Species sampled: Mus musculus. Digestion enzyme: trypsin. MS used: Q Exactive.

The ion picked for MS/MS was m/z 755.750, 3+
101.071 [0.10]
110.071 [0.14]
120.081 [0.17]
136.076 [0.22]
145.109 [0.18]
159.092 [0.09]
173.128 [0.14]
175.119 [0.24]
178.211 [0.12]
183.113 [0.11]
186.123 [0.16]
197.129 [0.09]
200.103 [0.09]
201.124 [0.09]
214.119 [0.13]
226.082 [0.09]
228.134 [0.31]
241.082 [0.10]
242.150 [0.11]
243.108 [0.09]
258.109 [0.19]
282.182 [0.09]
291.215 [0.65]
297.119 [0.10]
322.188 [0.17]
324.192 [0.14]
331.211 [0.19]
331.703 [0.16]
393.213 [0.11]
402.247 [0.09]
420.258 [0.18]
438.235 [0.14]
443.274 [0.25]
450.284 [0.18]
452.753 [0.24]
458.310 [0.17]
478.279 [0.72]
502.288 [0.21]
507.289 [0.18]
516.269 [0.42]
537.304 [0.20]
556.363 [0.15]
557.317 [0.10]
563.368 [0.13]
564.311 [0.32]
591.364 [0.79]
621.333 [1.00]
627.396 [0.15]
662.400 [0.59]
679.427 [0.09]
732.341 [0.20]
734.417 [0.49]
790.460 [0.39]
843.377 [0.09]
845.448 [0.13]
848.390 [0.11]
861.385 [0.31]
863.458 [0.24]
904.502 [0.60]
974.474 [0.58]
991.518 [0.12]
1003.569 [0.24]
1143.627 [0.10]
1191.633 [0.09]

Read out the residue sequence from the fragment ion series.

The precursor has m/z 755.750 and charge 3+, which gives a neutral mass of 2264.228 Da.

The y series goes from the C-terminus, and its starting value is water plus a proton (19.018):
y1 291.215: +272.197 = K(+144.10)
y2 420.258: +129.043 = E
y3 507.289: +87.031 = S
y4 564.311: +57.022 = G
y5 621.333: +57.022 = G
y6 734.417: +113.084 = L/I
y7 863.458: +129.041 = E
y8 991.518: +128.060 = Q
y10 1191.633: +200.115 = possibly L/I + S, or T + V (order not shown)
The gap from the last y ion to the whole peptide (MH+) is 1073.60, which corresponds to residues not identified by this step

b series from the N-terminal end, starting value H+ (1.007):
b2 331.211: +330.204 = possibly S + V, after taking off the terminal +144.10 (order not shown)
b3 478.279: +147.068 = F
b4 591.364: +113.085 = L/I
b5 662.400: +71.036 = A
b6 790.460: +128.060 = Q
b7 904.502: +114.042 = N
b8 1003.569: +99.067 = V

Joining the ladders at b 1003.569 and y 1191.633: 71.04 = A

The steps fix <gap 330.204>FLAQNVA<gap 200.115>QELGGSEK[iTRAQ4plex], where a mass stands for residues that they leave open. Mass does not tell L from I, so L stands for either.

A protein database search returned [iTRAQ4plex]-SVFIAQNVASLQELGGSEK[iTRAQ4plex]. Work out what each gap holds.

- [iTRAQ4plex]-SV: calculated 330.203, observed 330.204
- SL: calculated 200.116, observed 200.115
Whole peptide: calculated 2264.226 Da, measured 2264.228.

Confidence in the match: confident
Assigned peaks:
* 621.333 = y5
* 591.364 = b4
* 478.279 = b3
* 291.215 = y1
* 904.502 = b7
* 662.400 = b5
* 734.417 = y6
* 790.460 = b6
* 564.311 = y4
* 228.134 = int LGG
* 1003.569 = b8
* 863.458 = y7
* 331.211 = b2
* 258.109 = int QE
* 450.284 = a3
* 507.289 = y3
* 145.109 = cleaved tag
* 420.258 = y2
* 120.081 = immonium F
* 186.123 = int NV-CO
* 173.128 = int SL-CO
* 845.448 = y7-H2O
* 563.368 = a4
* 214.119 = int NV
* 991.518 = y8
* 183.113 = int SL-H2O
* 242.150 = int LQ
* 1143.627 = b10-H2O
* 101.071 = immonium Q
* 201.124 = int SL
* 200.103 = int AQ
* 402.247 = y2-H2O
* 243.108 = int QN
* 1191.633 = y10